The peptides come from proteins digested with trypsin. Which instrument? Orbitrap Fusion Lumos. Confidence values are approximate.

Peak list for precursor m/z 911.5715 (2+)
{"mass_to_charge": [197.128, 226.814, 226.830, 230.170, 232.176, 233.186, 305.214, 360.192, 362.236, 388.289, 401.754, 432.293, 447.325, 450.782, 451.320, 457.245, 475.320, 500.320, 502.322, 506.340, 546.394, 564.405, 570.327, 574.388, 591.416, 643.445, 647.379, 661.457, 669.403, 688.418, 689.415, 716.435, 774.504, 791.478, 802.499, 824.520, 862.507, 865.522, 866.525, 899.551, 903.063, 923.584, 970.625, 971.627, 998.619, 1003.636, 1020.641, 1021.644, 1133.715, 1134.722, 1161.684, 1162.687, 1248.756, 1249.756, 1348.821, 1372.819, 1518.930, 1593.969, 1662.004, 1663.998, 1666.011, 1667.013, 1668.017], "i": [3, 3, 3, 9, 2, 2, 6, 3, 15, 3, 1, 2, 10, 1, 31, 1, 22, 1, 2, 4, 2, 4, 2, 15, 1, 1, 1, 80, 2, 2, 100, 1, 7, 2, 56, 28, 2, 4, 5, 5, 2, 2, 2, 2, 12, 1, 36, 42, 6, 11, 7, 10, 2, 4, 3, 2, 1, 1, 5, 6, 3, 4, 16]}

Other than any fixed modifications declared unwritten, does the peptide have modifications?
Yes. Modification(s): a TMTpro tag on the N-terminus and a TMTpro tag on K11.

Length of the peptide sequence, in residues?
Peptide length = 11 residues.

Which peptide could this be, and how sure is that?
(+304.21)-GIVDIPVYPLK(+304.21) (secure)

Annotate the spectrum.
451.320 = y1; 564.405 = y2; 661.457 = y3; 824.520 = y4; 923.584 = y5; 1020.641 = y6; 1133.715 = y7; 1248.756 = y8; 362.236 = b1; 475.320 = b2; 574.388 = b3; 689.415 = b4; 802.499 = b5; 899.551 = b6; 998.619 = b7; 1161.684 = b8; 643.445 = y3-H2O; 447.325 = a2; 546.394 = a3; 774.504 = a5; 970.625 = a7; 903.063 = precursor-NH3(2+); 197.128 = int. PV; 360.192 = int. PVY; 457.245 = int. PVYP; 570.327 = int. PVYPL; 305.214 = intact tag; 971.627 = a7 isotope; 1021.644 = y6 isotope; 1162.687 = b8 isotope

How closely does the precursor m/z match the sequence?
The m/z calculates to 911.5703, so the error is +1.3 ppm.

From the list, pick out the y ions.
y1, y2, y3, y4, y5, y6, y7 and y8.

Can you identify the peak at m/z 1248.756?
What appears at m/z 1248.756 is y8, namely the last 8 residues (DIPVYPLK), charge 1+.